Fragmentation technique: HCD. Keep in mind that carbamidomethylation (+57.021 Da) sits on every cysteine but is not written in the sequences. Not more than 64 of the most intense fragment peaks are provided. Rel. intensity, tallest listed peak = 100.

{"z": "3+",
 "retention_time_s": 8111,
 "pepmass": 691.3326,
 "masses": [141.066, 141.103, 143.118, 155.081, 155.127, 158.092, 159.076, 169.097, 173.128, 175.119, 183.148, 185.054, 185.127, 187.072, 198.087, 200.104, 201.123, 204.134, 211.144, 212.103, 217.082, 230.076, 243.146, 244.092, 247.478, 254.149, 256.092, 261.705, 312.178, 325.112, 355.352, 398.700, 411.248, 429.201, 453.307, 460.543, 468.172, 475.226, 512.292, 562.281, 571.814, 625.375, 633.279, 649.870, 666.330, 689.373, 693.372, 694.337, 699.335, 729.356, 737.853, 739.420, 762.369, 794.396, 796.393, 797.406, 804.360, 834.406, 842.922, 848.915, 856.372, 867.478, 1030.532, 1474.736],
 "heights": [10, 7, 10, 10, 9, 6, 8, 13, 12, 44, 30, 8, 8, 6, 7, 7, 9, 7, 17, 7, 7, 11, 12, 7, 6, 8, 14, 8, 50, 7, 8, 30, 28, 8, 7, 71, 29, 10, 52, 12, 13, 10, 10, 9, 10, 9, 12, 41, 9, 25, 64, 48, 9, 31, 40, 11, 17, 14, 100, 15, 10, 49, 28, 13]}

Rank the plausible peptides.
1. GTDNPLSGGDQYQNITVHR (very strong)

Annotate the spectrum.
175.119 y1; 312.178 y2; 411.248 y3; 512.292 y4; 625.375 y5; 739.420 y6; 867.478 y7; 1030.532 y8; 694.337 y12++; 737.853 y13++; 794.396 y14++; 842.922 y15++; 159.076 b2; 158.092 y1-NH3; 834.406 y15-NH3++; 141.066 b2-H2O; 256.092 b3-H2O; 468.172 b5-NH3; 173.128 LS-CO internal; 183.148 PL-CO internal; 201.123 LS internal; 211.144 PL internal; 212.103 NP internal; 217.082 TD internal; 230.076 DN internal; 244.092 DQ internal

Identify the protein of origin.
X-ray repair cross-complementing protein 5 (XRCC5, P13010), residues 63 to 81.